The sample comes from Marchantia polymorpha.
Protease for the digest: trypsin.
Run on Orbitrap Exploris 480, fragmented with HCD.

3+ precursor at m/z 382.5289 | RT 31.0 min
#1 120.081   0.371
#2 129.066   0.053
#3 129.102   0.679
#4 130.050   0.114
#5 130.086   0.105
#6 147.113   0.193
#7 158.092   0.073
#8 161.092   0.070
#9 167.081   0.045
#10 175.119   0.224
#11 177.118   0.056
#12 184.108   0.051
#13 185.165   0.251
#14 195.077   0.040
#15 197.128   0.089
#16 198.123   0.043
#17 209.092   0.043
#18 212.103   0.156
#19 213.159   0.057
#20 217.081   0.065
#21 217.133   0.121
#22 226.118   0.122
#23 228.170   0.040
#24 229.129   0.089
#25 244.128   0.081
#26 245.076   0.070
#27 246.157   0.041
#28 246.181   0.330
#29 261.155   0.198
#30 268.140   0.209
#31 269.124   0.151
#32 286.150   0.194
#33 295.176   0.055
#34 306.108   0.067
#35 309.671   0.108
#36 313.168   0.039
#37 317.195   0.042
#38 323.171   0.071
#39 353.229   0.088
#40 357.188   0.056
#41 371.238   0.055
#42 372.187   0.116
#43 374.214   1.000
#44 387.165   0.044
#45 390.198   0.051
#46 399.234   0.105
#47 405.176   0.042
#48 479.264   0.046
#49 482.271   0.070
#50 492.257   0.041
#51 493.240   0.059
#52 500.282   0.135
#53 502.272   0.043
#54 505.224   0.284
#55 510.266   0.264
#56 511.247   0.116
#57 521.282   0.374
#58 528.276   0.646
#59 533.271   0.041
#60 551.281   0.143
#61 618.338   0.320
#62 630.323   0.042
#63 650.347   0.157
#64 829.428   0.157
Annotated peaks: 147.113: y1 +K, 261.155: y2 +N, 390.198: y3 +E, 505.224: y4 +D, 286.150: b2 +ER, 399.234: b3 +I, 528.276: b4 +E, 129.102: y1-18, 130.086: y1-17, 244.128: y2-17, 372.187: y3-18, 268.140: b2-18, 269.124: b2-17, 510.266: b4-18, 511.247: b4-17, 371.238: a3, 500.282: a4
Ranked matches:
1) ERIELDENK: firm, 99%
PTMs: none; Molecular formula: C47H80N14O19; Calculated monoisotopic mass: 1144.5724 Da; Share of listed intensity explained: 39%; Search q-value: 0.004; Source protein: U3 small nucleolar ribonucleoprotein protein MPP10 (MARPO_0077s0037, A0A2R6WLH2); Residues: 414-422; Protein's organism: Marchantia polymorpha; Residues whose order the peaks leave open: E1-R2